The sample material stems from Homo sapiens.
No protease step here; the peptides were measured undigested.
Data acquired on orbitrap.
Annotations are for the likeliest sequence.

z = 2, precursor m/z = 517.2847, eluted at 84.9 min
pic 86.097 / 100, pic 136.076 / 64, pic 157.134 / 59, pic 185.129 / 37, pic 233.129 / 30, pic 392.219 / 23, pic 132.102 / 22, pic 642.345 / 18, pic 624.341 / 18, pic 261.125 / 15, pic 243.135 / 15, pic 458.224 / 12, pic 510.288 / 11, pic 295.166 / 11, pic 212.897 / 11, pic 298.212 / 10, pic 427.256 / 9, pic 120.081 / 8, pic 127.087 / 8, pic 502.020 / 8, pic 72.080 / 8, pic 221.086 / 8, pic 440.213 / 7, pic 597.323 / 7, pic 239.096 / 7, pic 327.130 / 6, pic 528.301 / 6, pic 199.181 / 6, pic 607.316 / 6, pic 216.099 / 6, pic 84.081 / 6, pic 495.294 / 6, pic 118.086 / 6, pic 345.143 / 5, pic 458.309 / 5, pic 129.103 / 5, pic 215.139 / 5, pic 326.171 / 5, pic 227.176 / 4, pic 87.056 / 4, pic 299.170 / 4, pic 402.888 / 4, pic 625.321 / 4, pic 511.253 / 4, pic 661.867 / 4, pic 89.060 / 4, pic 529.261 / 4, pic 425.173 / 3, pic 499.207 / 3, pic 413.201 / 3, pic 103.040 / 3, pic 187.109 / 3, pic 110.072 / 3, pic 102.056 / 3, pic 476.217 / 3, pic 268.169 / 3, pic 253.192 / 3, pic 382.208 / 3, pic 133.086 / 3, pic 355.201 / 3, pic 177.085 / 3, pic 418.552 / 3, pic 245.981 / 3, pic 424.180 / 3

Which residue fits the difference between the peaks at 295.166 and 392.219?
gap=97.053; residue=proline (P); residue mass=97.053

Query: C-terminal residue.
The residue is leucine or isoleucine (L/I).

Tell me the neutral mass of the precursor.
Subtract 1.00728 from the m/z and multiply the result by 2: 1032.555 Da.

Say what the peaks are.
86.097: immonium L/I, 87.056: immonium N, 102.056: immonium E, 132.102: y1+, 136.076: immonium Y, 157.134: a2+, 185.129: b2+, 199.181: internal LL-CO, 215.139: internal LE-CO, 216.099: internal TN, 227.176: internal LL, 233.129: internal PY-CO, 243.135: internal LE, 261.125: internal PY, 295.166: y2+, 298.212: b3+, 327.130: internal ETN-H2O, 345.143: internal ETN, 392.219: y3+, 427.256: b4+, 458.224: internal LETN, 476.217: internal TNPY, 510.288: b5-H2O+, 528.301: b5+, 607.316: y5+, 624.341: b6-H2O+, 625.321: b6-NH3+, 642.345: b6+

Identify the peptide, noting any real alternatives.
{"ALLETNPYL": 0.99}